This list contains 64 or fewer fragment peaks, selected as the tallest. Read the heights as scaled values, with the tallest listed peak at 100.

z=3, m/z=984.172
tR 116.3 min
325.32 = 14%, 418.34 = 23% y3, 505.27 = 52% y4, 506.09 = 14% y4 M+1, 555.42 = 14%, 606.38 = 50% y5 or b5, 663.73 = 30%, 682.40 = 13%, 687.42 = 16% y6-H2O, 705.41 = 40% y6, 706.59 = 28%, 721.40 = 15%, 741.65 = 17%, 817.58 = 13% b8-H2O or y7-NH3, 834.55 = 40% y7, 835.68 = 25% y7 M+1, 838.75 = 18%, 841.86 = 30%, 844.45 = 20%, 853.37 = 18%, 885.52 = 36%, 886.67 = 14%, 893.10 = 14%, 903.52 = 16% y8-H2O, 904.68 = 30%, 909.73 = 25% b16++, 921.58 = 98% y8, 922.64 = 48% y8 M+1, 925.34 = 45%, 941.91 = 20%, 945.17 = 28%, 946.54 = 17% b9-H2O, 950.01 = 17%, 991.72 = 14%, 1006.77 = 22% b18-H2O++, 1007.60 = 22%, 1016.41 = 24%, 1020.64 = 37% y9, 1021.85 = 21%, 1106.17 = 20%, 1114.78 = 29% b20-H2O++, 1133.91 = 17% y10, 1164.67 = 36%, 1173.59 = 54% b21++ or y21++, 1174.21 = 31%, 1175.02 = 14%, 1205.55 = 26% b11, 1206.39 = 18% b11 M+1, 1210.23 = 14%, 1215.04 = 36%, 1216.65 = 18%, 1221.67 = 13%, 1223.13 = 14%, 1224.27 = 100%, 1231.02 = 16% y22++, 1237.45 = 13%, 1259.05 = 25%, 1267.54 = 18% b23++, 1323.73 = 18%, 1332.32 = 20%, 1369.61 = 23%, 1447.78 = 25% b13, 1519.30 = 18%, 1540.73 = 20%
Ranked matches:
* TLYIDGTAEQIEIAK(+43.01)QLVSEVTSENR [0.85]
Calculated mass: 2949.4931 Da
Matched intensity: 44%
Backbone bonds with an ion: 10 of 25
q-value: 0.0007
Stretches of unproven order: T1-I4, D5-I11, E12-I13, A14-Q16, V21-T22, E24-R26

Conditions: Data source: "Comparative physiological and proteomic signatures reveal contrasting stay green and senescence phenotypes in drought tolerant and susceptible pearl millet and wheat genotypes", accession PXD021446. Organisms in this study: Triticum aestivum and [Pennisetum] glaucum subsp. monodii. Sample details: extract: total protein, SDS-PAGE pre-fractionated, in-gel tryptic digest. Peptides were generated by digestion with trypsin. Fragment spectra were generated by CID and measured on LTQ Orbitrap Elite. Expect fragment mass errors of up to 0.5 m/z.